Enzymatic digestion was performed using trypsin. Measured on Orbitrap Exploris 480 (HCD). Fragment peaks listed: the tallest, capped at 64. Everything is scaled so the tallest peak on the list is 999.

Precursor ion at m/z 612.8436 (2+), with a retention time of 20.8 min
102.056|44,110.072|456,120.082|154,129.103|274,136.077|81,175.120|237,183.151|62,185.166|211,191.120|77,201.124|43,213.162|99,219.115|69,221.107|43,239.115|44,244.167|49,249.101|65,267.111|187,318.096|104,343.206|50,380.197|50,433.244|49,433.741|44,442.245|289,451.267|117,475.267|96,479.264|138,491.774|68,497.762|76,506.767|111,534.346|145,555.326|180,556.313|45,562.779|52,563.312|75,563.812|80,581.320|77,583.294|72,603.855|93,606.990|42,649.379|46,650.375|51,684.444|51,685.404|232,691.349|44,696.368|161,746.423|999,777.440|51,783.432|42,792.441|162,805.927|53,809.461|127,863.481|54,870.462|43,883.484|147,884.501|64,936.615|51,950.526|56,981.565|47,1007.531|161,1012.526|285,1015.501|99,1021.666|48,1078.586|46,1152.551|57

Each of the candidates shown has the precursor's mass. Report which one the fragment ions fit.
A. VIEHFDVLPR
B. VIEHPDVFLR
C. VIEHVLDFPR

Pick B, VIEHPDVFLR.

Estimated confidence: almost certain, 99%
Explained peaks: 102.06 -> immonium E | 110.07 -> immonium H | 120.08 -> immonium F | 175.12 -> y1 | 185.17 -> a2 | 213.16 -> b2 | 239.12 -> internal EH-CO | 249.10 -> internal EH-H2O | 267.11 -> internal EH | 380.20 -> internal IEH | 433.24 -> y7-H2O++ | 442.25 -> y7++ | 451.27 -> a4 | 479.26 -> b4 | 497.76 -> y8-H2O++ | 506.77 -> y8++ | 534.35 -> y4 | 563.31 -> y9++ | 563.81 -> y9++ iso1 | 649.38 -> y5 | 691.35 -> b6 | 746.42 -> y6 | 883.48 -> y7 | 1012.53 -> y8